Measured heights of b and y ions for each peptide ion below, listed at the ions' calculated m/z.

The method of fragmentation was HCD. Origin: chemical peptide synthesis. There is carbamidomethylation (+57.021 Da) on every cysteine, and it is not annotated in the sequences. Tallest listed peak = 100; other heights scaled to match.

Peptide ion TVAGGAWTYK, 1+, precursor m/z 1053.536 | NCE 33
147.113 17 y1
201.123 11 b2
272.160 7 b3
310.176 45 y2
329.182 3 b4
386.203 12 b5
411.224 76 y3
457.241 29 b6
597.303 100 y4
643.320 17 b7
668.340 24 y5
725.362 18 y6
744.367 24 b8
782.383 50 y7
853.420 61 y8
907.431 3 b9
952.489 4 y9

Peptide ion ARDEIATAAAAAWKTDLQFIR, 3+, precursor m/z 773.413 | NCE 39
175.119 41 y1
228.146 4 b2
288.203 6 y2
328.672 2 b6²⁺
343.172 6 b3
379.196 13 b7²⁺
414.714 35 b8²⁺
435.271 10 y3
450.233 42 b9²⁺
472.215 11 b4
485.751 14 b10²⁺
510.795 15 y8²⁺
521.270 4 b11²⁺
563.330 11 y4
585.299 11 b5
603.835 3 y9²⁺
649.828 3 b13²⁺
656.336 15 b6
674.872 2 y11²⁺
676.414 67 y5
710.391 1 y12²⁺
757.384 20 b7
764.399 3 b15²⁺
791.441 28 y6
821.913 2 b16²⁺
828.421 40 b8
867.470 1 y16²⁺
892.489 100 y7
899.458 37 b9
942.484 16 b18²⁺
970.495 25 b10
1020.584 54 y8
1041.532 25 b11
1112.569 40 b12
1206.663 31 y9
1277.700 19 y10
1298.649 8 b13
1348.737 10 y11
1419.774 5 y12
1490.811 2 y13

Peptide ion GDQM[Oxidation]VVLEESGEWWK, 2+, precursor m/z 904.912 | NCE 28
147.113 13 y1
173.056 3 b2
301.114 20 b3
333.192 19 y2
448.150 39 b4
519.271 16 y3
547.218 27 b5
646.286 17 b6
648.314 5 y4
705.336 20 y5
754.858 2 y12²⁺
759.371 9 b7
792.367 27 y6
876.401 5 y14²⁺
888.413 4 b8
921.410 30 y7
1017.456 5 b9
1050.453 49 y8
1104.488 1 b10
1163.537 100 y9
1262.605 80 y10
1361.674 27 y11
1508.709 5 y12